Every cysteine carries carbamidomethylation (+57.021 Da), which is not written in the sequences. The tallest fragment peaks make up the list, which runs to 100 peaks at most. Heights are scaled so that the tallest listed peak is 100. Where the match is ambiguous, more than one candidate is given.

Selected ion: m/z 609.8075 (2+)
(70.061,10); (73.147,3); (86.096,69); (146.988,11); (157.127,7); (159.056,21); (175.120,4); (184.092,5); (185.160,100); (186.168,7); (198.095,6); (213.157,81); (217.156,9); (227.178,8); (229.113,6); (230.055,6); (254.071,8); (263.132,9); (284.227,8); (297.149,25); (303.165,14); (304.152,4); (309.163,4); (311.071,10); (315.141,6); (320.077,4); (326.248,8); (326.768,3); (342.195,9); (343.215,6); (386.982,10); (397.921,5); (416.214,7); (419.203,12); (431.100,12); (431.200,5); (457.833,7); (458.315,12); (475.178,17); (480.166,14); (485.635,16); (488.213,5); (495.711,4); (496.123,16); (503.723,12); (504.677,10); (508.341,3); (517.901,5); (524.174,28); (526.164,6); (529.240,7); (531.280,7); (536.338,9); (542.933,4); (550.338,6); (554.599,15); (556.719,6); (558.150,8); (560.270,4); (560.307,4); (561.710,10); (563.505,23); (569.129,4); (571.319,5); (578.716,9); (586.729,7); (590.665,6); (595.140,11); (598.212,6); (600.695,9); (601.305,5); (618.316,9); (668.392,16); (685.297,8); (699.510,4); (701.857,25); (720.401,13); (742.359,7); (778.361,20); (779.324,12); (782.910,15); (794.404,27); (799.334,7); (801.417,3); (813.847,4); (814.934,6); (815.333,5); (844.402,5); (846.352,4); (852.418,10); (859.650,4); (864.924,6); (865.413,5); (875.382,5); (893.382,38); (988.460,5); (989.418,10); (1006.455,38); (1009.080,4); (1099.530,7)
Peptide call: VILDCSIENR
Estimated probability: 90%
Modifications: only the fixed ones
Calculated monoisotopic mass: 1217.6074 Da
Matched intensity: 26%
Backbone bonds with an ion: 8 of 9
Protein: Glucosamine 6-phosphate N-acetyltransferase (L484_015389, W9RG41)
Position in protein: 127-136
Neutral mass: 1217.600 Da
Residues the ladder does not order: E8-N9
Identified fragments: 86.10 is imm L/I | 175.12 is y1 | 213.16 is b2 | 326.25 is b3 | 531.28 is y4 | 560.27 is y9++ | 601.31 is b5 | 618.32 is y5 | 778.36 is y6 | 801.42 is b7 | 875.38 is y7-H2O | 893.38 is y7 | 988.46 is y8-H2O | 989.42 is y8-NH3 | 1006.46 is y8

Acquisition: Species: Morus alba. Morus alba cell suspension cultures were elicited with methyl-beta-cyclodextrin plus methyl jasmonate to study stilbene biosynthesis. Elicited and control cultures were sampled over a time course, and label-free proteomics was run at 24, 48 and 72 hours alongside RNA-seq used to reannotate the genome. Conditions of this sample: material: suspension culture cells; extract: total protein, phenol extraction, tryptic digest; time: 72 h. Digestion enzyme: trypsin. Fragmentation: CID; instrument: 6550 iFunnel Q-TOF LC/MS.